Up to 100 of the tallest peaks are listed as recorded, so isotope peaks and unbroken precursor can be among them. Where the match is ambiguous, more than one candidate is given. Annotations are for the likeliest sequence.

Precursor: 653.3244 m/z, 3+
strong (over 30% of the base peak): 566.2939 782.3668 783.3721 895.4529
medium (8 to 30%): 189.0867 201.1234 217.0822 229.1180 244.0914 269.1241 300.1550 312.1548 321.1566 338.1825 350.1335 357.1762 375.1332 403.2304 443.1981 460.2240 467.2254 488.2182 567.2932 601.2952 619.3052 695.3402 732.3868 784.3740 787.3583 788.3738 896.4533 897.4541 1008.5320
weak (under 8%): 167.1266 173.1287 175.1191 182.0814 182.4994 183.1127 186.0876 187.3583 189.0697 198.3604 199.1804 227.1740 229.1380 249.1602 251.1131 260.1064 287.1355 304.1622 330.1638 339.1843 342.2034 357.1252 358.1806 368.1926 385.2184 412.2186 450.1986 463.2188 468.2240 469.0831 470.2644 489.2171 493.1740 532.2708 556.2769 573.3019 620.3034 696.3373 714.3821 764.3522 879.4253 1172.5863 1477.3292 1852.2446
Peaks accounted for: 182.0814: y1+ +Y, 338.1825: y2+ +R, 467.2254: y3+ +E, 566.2939: y4+ +V, 695.3402: y5+ +E, 782.3668: y6+ +S, 895.4529: y7+ +I, 1008.5320: y8+ +I, 189.0697: b2+ +MG, 260.1064: b3+ +A, 375.1332: b4+ +D, 488.2182: b5+ +L, 787.3583: b8+ +IAD, 321.1566: y2-NH3+, 450.1986: y3-NH3+, 764.3522: y6-H2O+, 357.1252: b4-H2O+, 460.2240: a5+, 173.1287: internal IS-CO, 183.1127: internal IS-H2O, 189.0867: internal SE-CO, 199.1804: internal LI-CO, 201.1234: internal IS, 217.0822: internal SE, 227.1740: internal LI, 229.1180: internal DL, 244.0914: internal GAD, 300.1550: internal ADL, 312.1548: internal ISE-H2O, 330.1638: internal ISE, 342.2034: internal DLI, 350.1335: internal ADY, 357.1762: internal GADL, 385.2184: internal VER, 463.2188: internal IADY, 339.1843: y2+ iso1, 358.1806: internal GADL iso1, 468.2240: y3+ iso1, 489.2171: b5+ iso1, 567.2932: y4+ iso1, 696.3373: y5+ iso1, 783.3721: y6+ iso1, 784.3740: y6+ iso2, 896.4533: y7+ iso1, 897.4541: y7+ iso2
Sequences that fit:
1. MGADLIADYIISEVERY (99%)
Modified residues: none
Calculated mass: 1956.9503 Da
Error: +0.6 ppm
Share of listed intensity explained: 75%
Protein's organism: Madurella mycetomatis
Observed mass: 1956.951 Da
Peptide ends: one end was not made by the enzyme

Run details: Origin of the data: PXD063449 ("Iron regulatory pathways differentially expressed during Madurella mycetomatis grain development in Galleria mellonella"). Sample from Madurella mycetomatis. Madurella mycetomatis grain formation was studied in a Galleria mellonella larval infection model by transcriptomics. The enzyme used for digestion was trypsin. Acquisition: HCD on Q Exactive.